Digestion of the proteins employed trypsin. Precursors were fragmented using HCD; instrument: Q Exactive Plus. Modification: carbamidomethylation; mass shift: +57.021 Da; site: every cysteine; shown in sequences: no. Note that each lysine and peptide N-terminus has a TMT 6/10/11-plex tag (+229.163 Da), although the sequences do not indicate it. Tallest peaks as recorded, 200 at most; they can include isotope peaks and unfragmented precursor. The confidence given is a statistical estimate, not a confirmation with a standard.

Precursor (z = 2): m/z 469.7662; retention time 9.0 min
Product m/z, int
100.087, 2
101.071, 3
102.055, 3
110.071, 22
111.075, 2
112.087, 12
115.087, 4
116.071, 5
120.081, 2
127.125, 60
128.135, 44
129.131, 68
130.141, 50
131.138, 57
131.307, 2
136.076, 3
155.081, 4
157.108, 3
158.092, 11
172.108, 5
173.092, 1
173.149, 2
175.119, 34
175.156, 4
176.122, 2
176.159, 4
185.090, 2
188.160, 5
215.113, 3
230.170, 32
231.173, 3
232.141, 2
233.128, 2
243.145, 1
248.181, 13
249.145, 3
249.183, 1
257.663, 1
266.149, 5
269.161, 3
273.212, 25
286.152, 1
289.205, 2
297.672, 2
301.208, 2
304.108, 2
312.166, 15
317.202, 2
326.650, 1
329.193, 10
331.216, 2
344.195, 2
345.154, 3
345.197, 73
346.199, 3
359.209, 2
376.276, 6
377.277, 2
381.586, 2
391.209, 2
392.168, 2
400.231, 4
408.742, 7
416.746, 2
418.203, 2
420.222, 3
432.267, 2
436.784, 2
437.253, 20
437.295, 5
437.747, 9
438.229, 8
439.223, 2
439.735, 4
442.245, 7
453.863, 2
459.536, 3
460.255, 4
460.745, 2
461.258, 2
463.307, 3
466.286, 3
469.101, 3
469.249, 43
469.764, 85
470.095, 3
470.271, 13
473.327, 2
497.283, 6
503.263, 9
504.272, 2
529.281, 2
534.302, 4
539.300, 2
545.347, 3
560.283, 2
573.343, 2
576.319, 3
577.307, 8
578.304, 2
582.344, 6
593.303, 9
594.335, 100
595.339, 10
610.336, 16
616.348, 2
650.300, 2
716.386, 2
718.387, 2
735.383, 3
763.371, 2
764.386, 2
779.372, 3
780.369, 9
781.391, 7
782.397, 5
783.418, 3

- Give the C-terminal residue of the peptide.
  Arginine, i.e. R.

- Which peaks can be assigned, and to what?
  112.087 imm. R-NH3, 127.125 reporter, 128.135 reporter, 129.131 reporter, 130.141 reporter, 131.138 reporter, 155.081 int PG, 157.108 y1-H2O, 158.092 y1-NH3, 175.119 y1, 176.122 y1 isotope, 215.113 y2-NH3, 230.170 intact tag, 231.173 intact tag isotope, 232.141 y2, 249.145 y5^2+, 266.149 int PPA, 297.672 y6^2+, 312.166 y3-NH3, 317.202 a1, 329.193 y3, 345.197 b1, 346.199 b1 isotope, 400.231 y4, 420.222 int PPAPG, 442.245 b2, 469.764 parent^2+, 497.283 y5, 539.300 b3, 577.307 y6-NH3, 582.344 a4, 594.335 y6, 595.339 y6 isotope, 610.336 b4

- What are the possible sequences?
  DPPAPGR
Estimated confidence: 99%
Other possibilities: none

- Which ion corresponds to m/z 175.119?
  For m/z 175.119, the assignment is y1: the last residue (R), charge 1+.

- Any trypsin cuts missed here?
  None.

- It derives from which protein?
  Pleckstrin homology-like domain family B member 1 (PHLDB1, A0A8V1A0Q2), residues 531 to 537.